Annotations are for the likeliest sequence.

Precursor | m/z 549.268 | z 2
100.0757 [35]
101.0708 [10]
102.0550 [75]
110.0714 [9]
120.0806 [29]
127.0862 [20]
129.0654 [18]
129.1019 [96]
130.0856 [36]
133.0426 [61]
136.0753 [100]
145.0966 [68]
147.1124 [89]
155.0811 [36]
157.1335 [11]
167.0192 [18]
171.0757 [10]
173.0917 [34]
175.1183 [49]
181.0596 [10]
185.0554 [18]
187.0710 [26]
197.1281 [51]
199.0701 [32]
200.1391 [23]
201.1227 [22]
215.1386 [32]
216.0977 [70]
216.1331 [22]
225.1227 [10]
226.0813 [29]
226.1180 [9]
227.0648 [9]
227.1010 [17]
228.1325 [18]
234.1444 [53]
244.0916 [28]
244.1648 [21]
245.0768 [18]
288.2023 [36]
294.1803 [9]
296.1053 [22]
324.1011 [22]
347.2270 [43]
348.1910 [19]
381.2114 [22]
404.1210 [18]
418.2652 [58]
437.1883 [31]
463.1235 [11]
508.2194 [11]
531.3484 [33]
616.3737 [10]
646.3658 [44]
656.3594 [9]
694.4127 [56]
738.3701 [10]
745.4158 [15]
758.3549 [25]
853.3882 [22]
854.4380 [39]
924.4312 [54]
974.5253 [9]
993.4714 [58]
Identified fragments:
102.0550 Imm-E
129.1019 y1-H2O
130.0856 y1-NH3
133.0426 Imm-C(cam)
136.0753 Imm-Y
147.1124 y1
201.1227 y4-NH3(2+)
216.0977 a2
216.1331 y2-H2O
226.0813 b2-H2O
227.0648 b2-NH3
234.1444 y2
244.0916 b2
347.2270 y3
348.1910 int. YLA
404.1210 b3
418.2652 y4
508.2194 int. C[+57.0215]YLA
531.3484 y5
694.4127 y6
854.4380 y7
Leading candidate: NEC[+57.0215]YLALSK - 99%
Formula: C47H76N12O16S | Explained intensity: 48% | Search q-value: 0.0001 | Source protein: Sterile alpha motif domain-containing protein 9-like (SAMD9L, Q8IVG5) | Protein's organism: Homo sapiens | Measured neutral mass: 1096.521 Da | Order taken from the database: N1-E2

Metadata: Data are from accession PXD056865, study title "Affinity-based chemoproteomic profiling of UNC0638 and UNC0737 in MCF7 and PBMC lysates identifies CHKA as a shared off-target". Sample source (organism): Homo sapiens. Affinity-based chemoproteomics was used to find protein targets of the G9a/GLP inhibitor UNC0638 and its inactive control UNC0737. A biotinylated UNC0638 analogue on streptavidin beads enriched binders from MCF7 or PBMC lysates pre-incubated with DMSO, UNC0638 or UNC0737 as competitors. Conditions of this sample: strain: peripheral blood mononuclear cells; material: whole cell lysate; extract: affinity pull-down on immobilised UNC0965 (biotinylated UNC0638). Cleaved with trypsin. The instrument in this experiment was Q Exactive. Fragment m/z values are singly charged equivalents where a charge could be assigned, and as recorded otherwise.